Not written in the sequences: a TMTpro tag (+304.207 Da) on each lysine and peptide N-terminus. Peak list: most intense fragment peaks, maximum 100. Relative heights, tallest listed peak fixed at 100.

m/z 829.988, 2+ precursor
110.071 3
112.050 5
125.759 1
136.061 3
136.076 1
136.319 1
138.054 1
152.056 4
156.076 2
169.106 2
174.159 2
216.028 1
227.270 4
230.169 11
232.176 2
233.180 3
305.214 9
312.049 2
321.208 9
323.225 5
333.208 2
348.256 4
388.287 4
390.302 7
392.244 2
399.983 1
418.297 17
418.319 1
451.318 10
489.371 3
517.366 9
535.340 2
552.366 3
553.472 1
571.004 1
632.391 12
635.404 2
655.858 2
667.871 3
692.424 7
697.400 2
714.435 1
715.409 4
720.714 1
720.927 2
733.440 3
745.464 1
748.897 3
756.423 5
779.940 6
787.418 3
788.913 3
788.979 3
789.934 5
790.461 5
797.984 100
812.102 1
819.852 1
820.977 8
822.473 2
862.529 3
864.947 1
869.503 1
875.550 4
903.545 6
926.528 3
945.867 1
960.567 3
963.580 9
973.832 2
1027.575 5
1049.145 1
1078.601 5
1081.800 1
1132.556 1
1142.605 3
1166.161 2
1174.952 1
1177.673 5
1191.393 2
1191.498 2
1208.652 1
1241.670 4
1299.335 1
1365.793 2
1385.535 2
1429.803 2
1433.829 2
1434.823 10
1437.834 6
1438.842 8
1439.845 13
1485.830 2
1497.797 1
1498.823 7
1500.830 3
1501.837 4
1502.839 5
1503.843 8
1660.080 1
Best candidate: LVDTGIGM[Oxidation]TK, 0.70; else IVDTGIGM[Oxidation]TK, 0.25
Neutral mass: 1657.961 Da
Ion assignments for the leading candidate:
305.214 → cleaved tag
390.302 → a1
418.297 → b1
451.318 → y1
489.371 → a2
517.366 → b2
535.340 → y2-NH3
552.366 → y2
632.391 → b3
635.404 → y3-CH4SO
692.424 → y4-CH4SO
733.440 → b4
756.423 → y4
790.461 → b5
797.984 → parent-CH4SO 2+
820.977 → parent-H2O 2+
862.529 → y6-CH4SO
869.503 → y5
875.550 → a6
903.545 → b6
926.528 → y6
960.567 → b7
963.580 → y7-CH4SO
1027.575 → y7
1078.601 → y8-CH4SO
1142.605 → y8
1177.673 → y9-CH4SO
1208.652 → b9
1241.670 → y9

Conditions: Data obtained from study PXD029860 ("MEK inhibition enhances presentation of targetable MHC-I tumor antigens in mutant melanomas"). Sample origin: Homo sapiens. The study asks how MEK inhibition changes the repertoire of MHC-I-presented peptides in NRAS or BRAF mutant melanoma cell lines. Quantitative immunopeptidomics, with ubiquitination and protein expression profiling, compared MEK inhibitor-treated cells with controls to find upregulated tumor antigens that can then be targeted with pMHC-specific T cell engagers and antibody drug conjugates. Sample details: strain: SK-MEL-28; material: melanoma cells. Proteins were subjected to digestion with trypsin. Peptides were fragmented with HCD and the spectra were recorded on Orbitrap Exploris 480.